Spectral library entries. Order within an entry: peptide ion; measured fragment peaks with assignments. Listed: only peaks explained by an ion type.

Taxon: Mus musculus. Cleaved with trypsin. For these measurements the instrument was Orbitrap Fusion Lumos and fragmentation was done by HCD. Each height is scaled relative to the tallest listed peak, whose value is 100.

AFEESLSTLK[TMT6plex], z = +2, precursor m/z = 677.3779
120.081 53 immonium F
173.128 6 int. SL-CO
191.118 67 a(2)
201.123 7 int. SL
219.113 42 b(2)
230.170 48 whole tag
231.097 6 int. EE-CO
241.082 12 int. EE-H2O
249.123 9 int. FE-CO
259.092 16 int. EE
277.118 17 int. FE
328.114 16 int. EES-H2O
346.125 9 int. EES
348.155 9 b(3)
376.276 100 y(1)
406.161 7 int. FEE
489.360 61 y(2)
572.398 4 y(3)-H2O
590.407 58 y(3)
659.428 13 y(4)-H2O
790.523 42 y(5)
859.543 6 y(6)-H2O
877.555 48 y(6)
988.585 6 y(7)-H2O
1006.597 23 y(7)
1117.631 4 y(8)-H2O
1135.639 10 y(8)
ID confidence: near certain, 99%

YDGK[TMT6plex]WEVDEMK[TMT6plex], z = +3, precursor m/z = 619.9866
136.076 69 immonium Y
159.092 53 immonium W
230.170 78 whole tag
245.077 7 int. DE
251.103 14 a(2)
279.098 13 b(2)
288.134 6 int. WE-CO
316.129 12 int. WE
376.276 64 y(1)
387.292 5 int. GK[TMT6plex]-CO
415.287 31 int. GK[TMT6plex]
504.753 6 b(6)²⁺
507.316 55 y(2)
530.313 35 int. DGK[TMT6plex]
601.365 11 int. GK[TMT6plex]W
618.348 18 y(3)-H2O
636.358 56 y(3)
665.382 19 a(4)
693.376 46 b(4)
716.391 13 int. DGK[TMT6plex]W
730.408 19 int. GK[TMT6plex]WE
733.374 5 y(4)-H2O
751.385 100 y(4)
790.431 9 y(9)²⁺
850.453 58 y(5)
879.448 14 b(5)
961.485 8 y(6)-H2O
979.496 16 y(6)
1008.498 17 b(6)
1165.575 5 y(7)
ID confidence: near certain, 99%